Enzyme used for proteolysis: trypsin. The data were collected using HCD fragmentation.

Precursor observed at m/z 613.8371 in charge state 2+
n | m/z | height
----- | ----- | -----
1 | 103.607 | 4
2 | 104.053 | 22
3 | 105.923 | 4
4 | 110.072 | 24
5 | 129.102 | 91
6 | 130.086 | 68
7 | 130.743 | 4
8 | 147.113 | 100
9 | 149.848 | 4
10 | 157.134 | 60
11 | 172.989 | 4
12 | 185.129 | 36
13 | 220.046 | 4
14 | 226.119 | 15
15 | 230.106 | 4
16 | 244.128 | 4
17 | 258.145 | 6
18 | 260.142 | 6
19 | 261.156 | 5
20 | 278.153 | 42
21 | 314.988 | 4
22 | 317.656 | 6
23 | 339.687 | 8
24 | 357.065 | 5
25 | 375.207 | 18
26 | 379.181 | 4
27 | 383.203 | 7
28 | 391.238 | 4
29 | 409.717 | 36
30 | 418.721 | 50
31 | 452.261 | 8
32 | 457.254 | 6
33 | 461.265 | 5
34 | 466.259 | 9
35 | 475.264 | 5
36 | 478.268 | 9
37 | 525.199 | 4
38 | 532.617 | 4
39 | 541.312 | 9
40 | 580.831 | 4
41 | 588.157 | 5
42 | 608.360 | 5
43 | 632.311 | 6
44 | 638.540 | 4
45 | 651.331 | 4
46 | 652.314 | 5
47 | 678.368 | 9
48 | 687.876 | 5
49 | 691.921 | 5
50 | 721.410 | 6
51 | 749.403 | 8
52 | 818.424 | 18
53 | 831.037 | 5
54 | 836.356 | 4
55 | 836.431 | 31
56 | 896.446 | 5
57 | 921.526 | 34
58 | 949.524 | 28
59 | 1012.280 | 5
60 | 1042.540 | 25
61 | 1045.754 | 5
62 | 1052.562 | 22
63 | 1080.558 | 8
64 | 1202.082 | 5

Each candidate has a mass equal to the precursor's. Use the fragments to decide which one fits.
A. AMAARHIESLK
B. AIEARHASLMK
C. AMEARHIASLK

Answer: B

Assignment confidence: 0.99
Fragment annotation: y1+ = 147.113, y1-H2O+ = 129.102, y1-NH3+ = 130.086, a2+ = 157.134, b8++ = 418.721, y2+ = 278.153, b8-H2O++ = 409.717, b2+ = 185.129, a9+ = 921.526, b8+ = 836.431, b9+ = 949.524, y9+ = 1042.540, imm H = 110.072, imm M = 104.053, a10+ = 1052.562, b7++ = 375.207, b8-H2O+ = 818.424, b6+ = 678.368, b9-H2O++ = 466.259, y4+ = 478.268, b5+ = 541.312, b10+ = 1080.558, b6++ = 339.687, b7+ = 749.403, a7+ = 721.410, y8++ = 457.254, y2-H2O+ = 260.142, b9++ = 475.264, y3+ = 391.238